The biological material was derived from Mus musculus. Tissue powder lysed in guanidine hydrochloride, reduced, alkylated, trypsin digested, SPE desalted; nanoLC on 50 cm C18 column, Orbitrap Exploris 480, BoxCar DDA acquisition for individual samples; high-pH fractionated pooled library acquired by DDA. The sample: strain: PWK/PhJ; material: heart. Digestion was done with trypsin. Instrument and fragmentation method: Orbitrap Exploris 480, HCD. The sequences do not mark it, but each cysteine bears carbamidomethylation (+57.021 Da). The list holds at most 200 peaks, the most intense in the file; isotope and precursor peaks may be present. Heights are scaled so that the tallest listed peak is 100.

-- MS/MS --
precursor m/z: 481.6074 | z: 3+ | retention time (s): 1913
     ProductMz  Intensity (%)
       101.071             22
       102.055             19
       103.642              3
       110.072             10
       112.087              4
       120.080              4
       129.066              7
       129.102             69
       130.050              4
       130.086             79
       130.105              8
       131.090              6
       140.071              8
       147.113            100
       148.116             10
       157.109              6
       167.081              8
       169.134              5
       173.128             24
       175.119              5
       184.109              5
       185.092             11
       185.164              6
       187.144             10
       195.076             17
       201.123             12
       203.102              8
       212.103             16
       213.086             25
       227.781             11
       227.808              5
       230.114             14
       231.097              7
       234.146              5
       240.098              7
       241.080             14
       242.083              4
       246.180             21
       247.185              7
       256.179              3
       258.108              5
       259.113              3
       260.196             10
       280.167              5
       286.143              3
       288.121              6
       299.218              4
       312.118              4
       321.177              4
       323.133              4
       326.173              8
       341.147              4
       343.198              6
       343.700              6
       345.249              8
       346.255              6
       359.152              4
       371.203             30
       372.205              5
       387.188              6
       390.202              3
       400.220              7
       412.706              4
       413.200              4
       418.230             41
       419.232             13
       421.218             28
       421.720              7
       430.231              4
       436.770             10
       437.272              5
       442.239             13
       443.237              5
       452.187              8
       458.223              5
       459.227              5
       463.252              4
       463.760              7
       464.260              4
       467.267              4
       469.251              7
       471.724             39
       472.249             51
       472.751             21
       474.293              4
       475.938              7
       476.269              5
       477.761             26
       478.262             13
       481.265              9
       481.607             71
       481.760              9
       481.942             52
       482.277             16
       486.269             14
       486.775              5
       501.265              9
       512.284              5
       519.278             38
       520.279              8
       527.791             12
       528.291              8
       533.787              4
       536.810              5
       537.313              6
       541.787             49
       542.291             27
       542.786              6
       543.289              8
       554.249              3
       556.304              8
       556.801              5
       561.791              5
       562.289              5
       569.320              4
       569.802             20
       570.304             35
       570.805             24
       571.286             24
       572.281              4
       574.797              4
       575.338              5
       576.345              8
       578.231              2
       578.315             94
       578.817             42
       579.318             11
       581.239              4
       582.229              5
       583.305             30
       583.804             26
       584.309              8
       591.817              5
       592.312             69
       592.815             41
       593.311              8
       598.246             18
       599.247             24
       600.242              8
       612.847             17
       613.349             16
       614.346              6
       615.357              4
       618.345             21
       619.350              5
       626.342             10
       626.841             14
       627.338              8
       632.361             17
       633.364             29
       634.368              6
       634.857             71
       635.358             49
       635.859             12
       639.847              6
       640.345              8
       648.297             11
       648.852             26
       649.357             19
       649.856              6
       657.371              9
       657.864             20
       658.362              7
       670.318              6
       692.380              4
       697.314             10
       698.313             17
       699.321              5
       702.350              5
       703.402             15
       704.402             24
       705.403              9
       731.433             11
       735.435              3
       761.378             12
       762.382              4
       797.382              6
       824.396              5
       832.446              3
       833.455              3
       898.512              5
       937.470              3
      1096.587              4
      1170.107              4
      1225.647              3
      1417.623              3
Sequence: RVDAENRLQTLK
How sure: confident
Mods: none | Calculated mass: 1441.8001 Da | Precursor mass error: +0.2 ppm | Intensity explained: 45% | Backbone bonds with an ion: 9 of 11 | Organism: Mus musculus | Measured neutral mass: 1441.800 Da | Order taken from the database: R1-V2, N6-R7
Assigned peaks: y1 147.113, y2 260.196, y7++ 436.770, y9++ 536.810, b2 256.179, b3 371.203, b4 442.239, b5 571.286, b5++ 286.143, b7++ 421.218, b8++ 477.761, b9++ 541.787, b10++ 592.312, b11++ 648.852, y1-H2O 129.102, y1-NH3 130.086, y11-H2O++ 634.857, b2-NH3++ 120.080, b5-NH3 554.249, b7-NH3 824.396, b7-NH3++ 412.706, b8-NH3 937.470, b8-NH3++ 469.251, b10-H2O++ 583.305, b11-H2O++ 639.847, b11-NH3++ 640.345, a5 543.289, prec-NH3+++ 475.938, prec+++ 481.607, internal LQT 343.198, imm(Q) 101.071, imm(E) 102.055, imm(R-NH3) 112.087, y1-H2O 13C 130.105, y1-NH3 13C 131.090, y1 13C 148.116, b3 13C 372.205, b7++ 13C 421.720, y7++ 13C 437.272, prec-NH3+++ 13C 476.269, b8++ 13C 478.262, prec+++ 13C 481.942, prec+++ 13C2 482.277, y9++ 13C 537.313, b9++ 13C 542.291, b10-H2O++ 13C 583.804, b10-H2O++ 13C2 584.309, b10++ 13C 592.815, b10++ 13C2 593.311, y11-H2O++ 13C 635.358, y11-H2O++ 13C2 635.859, b11++ 13C 649.357, b11++ 13C2 649.856